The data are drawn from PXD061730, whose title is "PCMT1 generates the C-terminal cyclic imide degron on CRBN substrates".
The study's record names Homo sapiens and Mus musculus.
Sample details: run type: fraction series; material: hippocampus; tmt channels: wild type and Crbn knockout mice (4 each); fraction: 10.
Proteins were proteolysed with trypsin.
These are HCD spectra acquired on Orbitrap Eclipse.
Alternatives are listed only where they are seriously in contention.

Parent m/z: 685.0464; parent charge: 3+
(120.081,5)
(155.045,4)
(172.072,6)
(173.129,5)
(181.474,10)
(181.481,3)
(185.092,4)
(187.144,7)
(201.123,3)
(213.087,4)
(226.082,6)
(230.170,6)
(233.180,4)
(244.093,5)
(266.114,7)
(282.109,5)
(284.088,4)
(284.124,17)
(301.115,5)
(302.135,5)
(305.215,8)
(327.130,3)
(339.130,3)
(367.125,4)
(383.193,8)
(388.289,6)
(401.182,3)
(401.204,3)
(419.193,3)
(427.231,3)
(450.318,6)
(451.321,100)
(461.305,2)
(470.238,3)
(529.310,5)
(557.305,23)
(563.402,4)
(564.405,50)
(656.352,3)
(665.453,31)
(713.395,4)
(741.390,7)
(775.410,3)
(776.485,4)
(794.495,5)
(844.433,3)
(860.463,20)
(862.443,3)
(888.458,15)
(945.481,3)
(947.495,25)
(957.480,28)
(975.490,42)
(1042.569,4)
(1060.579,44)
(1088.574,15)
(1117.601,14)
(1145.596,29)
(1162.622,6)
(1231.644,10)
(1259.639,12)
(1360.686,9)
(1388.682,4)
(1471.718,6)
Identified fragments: 451.321 = y(1) +K(+304.21), 564.405 = y(2) +L, 665.453 = y(3) +T, 794.495 = y(4) +E, 302.135 = b(3) +(+42.01)-AST, 401.204 = b(4) +V, 557.305 = b(5) +R, 741.390 = b(7) +PS, 888.458 = b(8) +F, 975.490 = b(9) +S, 1088.574 = b(10) +L, 1145.596 = b(11) +G, 1259.639 = b(12) +N, 1388.682 = b(13) +E, 776.485 = y(4)-H2O, 284.124 = b(3)-H2O, 383.193 = b(4)-H2O, 957.480 = b(9)-H2O, 1471.718 = b(14)-H2O, 529.310 = a(5), 713.395 = a(7), 860.463 = a(8), 947.495 = a(9), 1060.579 = a(10), 1117.601 = a(11), 1231.644 = a(12), 1360.686 = a(13), 172.072 = int GN, 173.129 = int TV-CO, 185.092 = int PS, 201.123 = int TV, 226.082 = int NE-H2O, 244.093 = int NE, 301.115 = int GNE, 419.193 = int PSFS, 120.081 = imm. F, 305.215 = intact tag
Suggested sequence: (+42.01)-ASTVRPSFSLGNETLK(+304.21)
Certainty: confident
Precursor mass error: -0.1 ppm | Intensity explained: 84% | Precursor neutral mass: 2052.117 Da | Residues whose order the peaks leave open: A1-T3, P6-S7